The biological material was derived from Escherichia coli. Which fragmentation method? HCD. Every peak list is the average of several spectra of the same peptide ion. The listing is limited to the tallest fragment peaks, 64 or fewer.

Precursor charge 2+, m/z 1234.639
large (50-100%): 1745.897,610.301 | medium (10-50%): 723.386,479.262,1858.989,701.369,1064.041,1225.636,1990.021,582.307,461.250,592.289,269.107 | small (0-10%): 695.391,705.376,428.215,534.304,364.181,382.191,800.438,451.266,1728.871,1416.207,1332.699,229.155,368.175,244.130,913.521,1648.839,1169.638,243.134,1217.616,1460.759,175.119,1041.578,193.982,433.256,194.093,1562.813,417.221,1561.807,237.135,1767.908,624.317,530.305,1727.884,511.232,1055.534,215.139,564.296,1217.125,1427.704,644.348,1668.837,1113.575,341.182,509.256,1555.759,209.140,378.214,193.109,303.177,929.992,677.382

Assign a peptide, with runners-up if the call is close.
- ELVHMLPSTQYQQLVGNLNQR [0.99]

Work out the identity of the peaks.
1745.897 y15; 610.301 b5; 723.386 b6; 479.262 b4; 1858.989 y16; 701.369 y6; 1064.041 y18^2; 1225.636 precursor-H2O^2; 1990.021 y17; 582.307 a5; 461.250 b4-H2O; 592.289 b5-H2O; 269.107 int. HM; 695.391 a6; 705.376 b6-H2O; 382.191 int. HML; 800.438 y7; 451.266 a4; 1728.871 y15-NH3; 1332.699 y11; 368.175 int. VHM; 913.521 y8; 1648.839 y14; 1169.638 y10; 243.134 b2; 1460.759 y12; 175.119 y1; 1041.578 y9; 1562.813 y13 iso1; 417.221 y3; 1561.807 y13; 237.135 int. VH; 1767.908 b15; 530.305 y4; 1727.884 y15-H2O; 1055.534 y18-NH3^2; 215.139 a2; 1427.704 b12; 644.348 y5; 1668.837 b14; 1113.575 y19^2; 1555.759 b13; 209.140 int. VH-CO; 303.177 y2; 929.992 y16^2

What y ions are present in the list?
y1, y2, y3, y4, y5, y6, y7, y8, y9, y10, y11, y12, y13, y14, y15, y16, y17, y18 and y19.